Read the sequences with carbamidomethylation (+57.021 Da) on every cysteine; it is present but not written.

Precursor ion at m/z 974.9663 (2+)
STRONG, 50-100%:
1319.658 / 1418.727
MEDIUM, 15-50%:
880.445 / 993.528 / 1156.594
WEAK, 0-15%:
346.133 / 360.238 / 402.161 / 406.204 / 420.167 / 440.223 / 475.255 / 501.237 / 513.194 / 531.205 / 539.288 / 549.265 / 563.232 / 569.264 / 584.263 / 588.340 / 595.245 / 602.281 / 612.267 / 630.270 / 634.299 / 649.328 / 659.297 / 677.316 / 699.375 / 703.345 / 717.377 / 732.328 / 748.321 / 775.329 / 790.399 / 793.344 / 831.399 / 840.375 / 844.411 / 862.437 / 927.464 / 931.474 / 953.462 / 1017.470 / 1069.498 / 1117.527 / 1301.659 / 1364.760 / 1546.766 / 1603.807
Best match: DETGQVYYLYEIDGVGK
Probability: 99%
Alternatives: none in contention
Modified residues: none
Formula: C88H129N19O31
Calculated monoisotopic mass: 1947.9102 Da
Precursor error: +4.0 ppm
Matched intensity: 82%
Cleavages seen: 10 of 16
Precursor neutral mass: 1947.918 Da
Peak identities:
  1319.658 y11
  1418.727 y12
  1156.594 y10
  880.445 y8
  993.528 y9
  475.255 y5
  717.377 y7
  588.340 y6
  630.270 b6
  1603.807 y14
  531.205 b5
  1546.766 y13
  612.267 b6-H2O
  513.194 b5-H2O
  1301.659 y11-H2O
  440.223 internal YYL
  569.264 internal YLYE
  844.411 y15-NH3++
  1069.498 b9
  602.281 a6
  699.375 y7-H2O
  793.344 b7
  775.329 b7-H2O
  539.288 internal VYYL
  862.437 y8-H2O

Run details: Sampled organism(s): Arabidopsis thaliana. Sample conditions: strain: Col-0; time: 2.5 weeks growth; medium: soil, 16 hour photoperiod. Digestion enzyme: trypsin. Data acquired on Q Exactive.